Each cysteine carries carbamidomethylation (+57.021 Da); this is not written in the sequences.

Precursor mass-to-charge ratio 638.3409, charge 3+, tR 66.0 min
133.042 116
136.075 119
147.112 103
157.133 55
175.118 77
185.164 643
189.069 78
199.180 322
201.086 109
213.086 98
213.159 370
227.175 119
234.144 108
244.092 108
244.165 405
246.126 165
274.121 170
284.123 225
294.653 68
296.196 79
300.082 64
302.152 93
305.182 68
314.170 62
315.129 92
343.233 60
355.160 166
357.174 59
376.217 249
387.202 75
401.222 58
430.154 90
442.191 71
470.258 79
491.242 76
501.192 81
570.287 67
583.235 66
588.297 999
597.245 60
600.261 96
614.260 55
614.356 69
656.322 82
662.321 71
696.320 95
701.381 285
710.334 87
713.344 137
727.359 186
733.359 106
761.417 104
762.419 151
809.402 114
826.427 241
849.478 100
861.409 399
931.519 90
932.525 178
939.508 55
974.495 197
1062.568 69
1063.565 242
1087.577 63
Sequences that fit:
* LINEADAVILCLPDAASK: confident, 99%
Error: +1.7 ppm
Intensity explained: 58%
Bond coverage: 14 of 17
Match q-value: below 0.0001
Protein match: Semialdehyde dehydrogenase NAD-binding domain-containing protein (PHATR_36913, B5Y408)
Location: 83-100
Observed mass: 1912.001 Da
Residues whose order the peaks leave open: N3-E4, A5-D6
Explained peaks:
- y1, 147.11
- y2, 234.14
- y3, 305.18
- y4, 376.22
- y5, 491.24
- y5²⁺, 246.13
- y6, 588.30
- y6²⁺, 294.65
- y7, 701.38
- y8, 861.41
- y9, 974.50
- y10, 1087.58
- b2, 227.18
- b4, 470.26
- b6, 656.32
- b7, 727.36
- b8, 826.43
- b9, 939.51
- y6-H2O, 570.29
- b7-NH3, 710.33
- b8-NH3, 809.40
- a2, 199.18
- int EA, 201.09
- int PD, 213.09
- int NE, 244.09
- int LC, 274.12
- int PDA, 284.12
- int NEA, 315.13
- int PDAA, 355.16
- int INE, 357.17
- int ILC, 387.20
- int NEAD, 430.15
- int PDAAS, 442.19
- immonium C(cam), 133.04
Apparently also in the isolation window: IVMGLFGDVVPK (2+), giving b2 213.16, y2 244.17, y3 343.23, b4 401.22, y7 761.42, y9 931.52, y10 1062.57

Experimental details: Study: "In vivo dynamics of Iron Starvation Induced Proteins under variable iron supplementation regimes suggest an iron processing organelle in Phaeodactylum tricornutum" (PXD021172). The biological material was derived from Phaeodactylum tricornutum. Conditions of this sample: material: cells. Enzymatic digestion was performed using trypsin. Mass spectrometer: Q Exactive Plus.